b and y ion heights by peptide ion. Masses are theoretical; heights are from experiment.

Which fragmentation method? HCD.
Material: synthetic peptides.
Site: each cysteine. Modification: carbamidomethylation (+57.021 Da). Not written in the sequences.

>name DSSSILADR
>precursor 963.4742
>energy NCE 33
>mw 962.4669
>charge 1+
Peak m/z,height,ion
175.119,88,y1
290.146,8,y2
361.183,6,y3
377.130,11,b4
474.267,6,y4
490.214,14,b5
587.351,5,y5
848.447,100,y8

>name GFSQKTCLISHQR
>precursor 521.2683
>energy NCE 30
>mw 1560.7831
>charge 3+
Peak m/z,height,ion
175.119,8,y1
205.097,21,b2
220.622,6,y3^2
264.138,14,y4^2
292.129,6,b3
303.178,9,y2
320.680,6,y5^2
405.184,3,b7^2
420.188,1,b4
440.236,18,y3
457.237,4,y7^2
461.726,3,b8^2
507.761,13,y8^2
527.268,100,y4
548.283,1,b5
561.784,1,b10^2
571.809,32,y9^2
635.838,8,y10^2
640.353,31,y5
649.330,3,b6
679.354,92,y11^2
753.437,9,y6
809.361,12,b7
913.467,12,y7
922.445,19,b8
1014.515,14,y8
1142.610,4,y9

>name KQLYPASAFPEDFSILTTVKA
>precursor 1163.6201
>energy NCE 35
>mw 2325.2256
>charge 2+
Peak m/z,height,ion
218.150,52,y2
257.161,20,b2
317.218,12,y3
370.245,36,b3
418.266,13,y4
519.314,22,y5
533.308,100,b4
630.361,3,b5
632.398,18,y6
674.333,5,b12^2
701.398,9,b6
745.482,4,y7
747.867,4,b13^2
788.430,7,b7
791.383,10,b14^2
832.514,5,y8
847.925,4,b15^2
848.943,1,y16^2
859.467,17,b8
897.470,3,y17^2
904.467,4,b16^2
979.001,2,y18^2
979.582,11,y9
1006.536,31,b9
1094.609,2,y10
1103.588,3,b10
1232.631,3,b11
1320.705,18,y12
1347.658,3,b12
1467.773,2,y13

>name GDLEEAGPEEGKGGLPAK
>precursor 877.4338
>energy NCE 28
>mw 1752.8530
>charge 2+
Peak m/z,height,ion
147.113,9,y1
218.150,3,y2
286.140,17,b3
315.203,68,y3
415.182,14,b4
428.287,3,y4
485.308,4,y5
541.796,8,y11^2
542.330,16,y6
544.225,13,b5
570.306,18,y12^2
605.825,25,y13^2
615.262,17,b6
670.346,20,y14^2
672.284,10,b7
727.446,20,y8
734.868,18,y15^2
791.410,32,y16^2
804.381,2,b17^2
848.923,3,y17^2
856.489,12,y9
898.379,4,b9
985.531,4,y10
1027.422,4,b10
1082.584,63,y11
1084.443,2,b11
1139.605,100,y12
1210.643,52,y13
1212.538,2,b12
1269.559,2,b13
1326.581,4,b14
1339.685,22,y14
1439.665,29,b15
1468.728,7,y15

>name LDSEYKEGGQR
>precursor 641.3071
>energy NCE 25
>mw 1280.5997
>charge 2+
Peak m/z,height,ion
175.119,3,y1
229.118,7,b2
316.150,4,b3
360.199,2,y3
417.220,14,y4
419.214,6,y7^2
445.193,8,b4
483.736,3,y8^2
527.252,100,y9^2
546.263,20,y5
584.765,20,y10^2
608.256,5,b5
674.358,20,y6
736.351,2,b6
837.421,16,y7
865.394,5,b7
966.464,2,y8
1053.496,5,y9
1107.495,1,b10

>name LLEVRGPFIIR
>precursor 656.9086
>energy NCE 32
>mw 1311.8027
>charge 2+
Peak m/z,height,ion
175.119,80,y1
227.175,25,b2
288.203,6,y2
356.218,14,b3
401.287,4,y3
429.769,4,y7^2
455.286,2,b4
456.769,3,b8^2
479.303,100,y8^2
513.311,3,b9^2
543.825,5,y9^2
600.367,6,y10^2
611.388,15,b5
645.408,11,y5
668.409,3,b6
702.430,42,y6
912.530,18,b8
1025.614,25,b9
1138.698,25,b10

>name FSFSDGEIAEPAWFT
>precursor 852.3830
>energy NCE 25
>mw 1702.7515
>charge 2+
Peak m/z,height,ion
120.066,2,y1
235.108,5,b2
267.134,74,y2
382.176,2,b3
453.213,14,y3
469.208,4,b4
584.235,6,b5
621.303,100,y5
750.346,18,y6
770.299,15,b7
821.383,8,y7
883.383,19,b8
934.467,7,y8
954.420,18,b9
1083.463,42,b10
1251.553,38,b12
1437.632,30,b13

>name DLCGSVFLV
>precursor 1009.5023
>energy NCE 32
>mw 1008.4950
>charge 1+
Peak m/z,height,ion
229.118,39,b2
389.149,100,b3
446.170,42,b4
533.202,55,b5
632.271,28,b6
779.339,39,b7